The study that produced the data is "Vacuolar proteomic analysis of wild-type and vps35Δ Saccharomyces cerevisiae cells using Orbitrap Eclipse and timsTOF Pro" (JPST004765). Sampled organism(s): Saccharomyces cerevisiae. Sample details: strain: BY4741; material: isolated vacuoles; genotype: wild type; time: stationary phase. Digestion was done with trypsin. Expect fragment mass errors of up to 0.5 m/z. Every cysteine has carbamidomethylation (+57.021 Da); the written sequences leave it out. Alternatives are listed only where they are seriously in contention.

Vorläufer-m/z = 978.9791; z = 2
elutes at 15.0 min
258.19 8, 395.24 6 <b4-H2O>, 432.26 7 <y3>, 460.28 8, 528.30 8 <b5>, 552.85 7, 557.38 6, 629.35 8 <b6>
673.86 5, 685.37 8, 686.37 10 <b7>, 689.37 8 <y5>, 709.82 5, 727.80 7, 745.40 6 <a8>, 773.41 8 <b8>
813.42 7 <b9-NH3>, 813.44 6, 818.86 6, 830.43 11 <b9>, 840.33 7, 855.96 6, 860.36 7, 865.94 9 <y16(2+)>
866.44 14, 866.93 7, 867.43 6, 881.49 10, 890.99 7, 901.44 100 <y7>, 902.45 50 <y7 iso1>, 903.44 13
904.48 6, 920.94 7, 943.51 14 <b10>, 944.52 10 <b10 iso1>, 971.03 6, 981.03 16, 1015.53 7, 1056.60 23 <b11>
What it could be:
- LIEGDTGSGIIPDEQERQ (confidence 99%)
Chemical formula: C81H133N23O33
Mass error: +0.0 ppm
Intensity explained: 61%
Bonds covered: 10 of 17
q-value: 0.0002
Taxon: Saccharomyces cerevisiae
Peptide ends: one end was not made by the enzyme